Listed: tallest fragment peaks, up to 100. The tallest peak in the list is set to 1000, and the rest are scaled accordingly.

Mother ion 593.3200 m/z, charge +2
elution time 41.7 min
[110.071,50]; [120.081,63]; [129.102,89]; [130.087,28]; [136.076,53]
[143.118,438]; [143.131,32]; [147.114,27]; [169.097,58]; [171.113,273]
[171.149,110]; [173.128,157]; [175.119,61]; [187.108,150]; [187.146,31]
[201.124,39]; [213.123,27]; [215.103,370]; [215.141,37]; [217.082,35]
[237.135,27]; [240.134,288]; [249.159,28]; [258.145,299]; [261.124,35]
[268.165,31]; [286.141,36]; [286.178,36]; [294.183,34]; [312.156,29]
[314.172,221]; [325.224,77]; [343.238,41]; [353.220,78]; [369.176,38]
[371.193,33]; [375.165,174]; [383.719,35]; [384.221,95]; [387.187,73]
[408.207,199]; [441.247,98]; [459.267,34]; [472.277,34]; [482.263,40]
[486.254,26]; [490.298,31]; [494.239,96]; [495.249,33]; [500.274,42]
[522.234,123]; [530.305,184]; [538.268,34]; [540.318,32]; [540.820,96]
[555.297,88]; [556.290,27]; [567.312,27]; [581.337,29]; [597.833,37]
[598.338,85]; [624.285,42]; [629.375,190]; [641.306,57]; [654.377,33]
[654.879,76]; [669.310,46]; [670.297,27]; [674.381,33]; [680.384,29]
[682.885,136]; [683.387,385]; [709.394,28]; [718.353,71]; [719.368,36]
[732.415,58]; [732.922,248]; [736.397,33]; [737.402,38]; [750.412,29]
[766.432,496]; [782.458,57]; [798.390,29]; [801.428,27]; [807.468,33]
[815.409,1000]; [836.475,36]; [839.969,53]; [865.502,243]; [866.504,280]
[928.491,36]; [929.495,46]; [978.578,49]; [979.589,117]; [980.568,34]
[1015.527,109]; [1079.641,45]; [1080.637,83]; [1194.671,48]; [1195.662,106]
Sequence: GLSIPYNFFK
Assignment confidence: 99%
Error: +2.1 ppm
Backbone bonds with an ion: 8 of 9
Organism: Cellulophaga lytica
Precursor neutral mass: 1184.625 Da
Stretches of unproven order: G1-L2
Fragment ions:
- imm(F), 120.081
- y1-H2O, 129.102
- y1-NH3, 130.087
- imm(Y), 136.076
- a2, 143.118
- y1, 147.114
- b2, 171.113
- b3-H2O, 240.134
- b3, 258.145
- y2, 294.183
- b4-H2O, 353.220
- internal PYN, 375.165
- y6^2+, 408.207
- y3, 441.247
- internal PYNF, 522.234
- y4-NH3, 538.268
- y4, 555.297
- y9-NH3^2+, 556.290
- y5, 718.353
- y6-NH3, 798.390
- y6, 815.409
- y7, 928.491
- y8, 1015.527

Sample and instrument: The study's record names Cellulophaga lytica and Pseudosulfitobacter pseudonitzschiae. Sample details: material: cells from agar colonies; medium: RMAR agar (1.2% agar). Proteins were cut into peptides with trypsin. Fragment spectra were generated by HCD and measured on Orbitrap Exploris 480.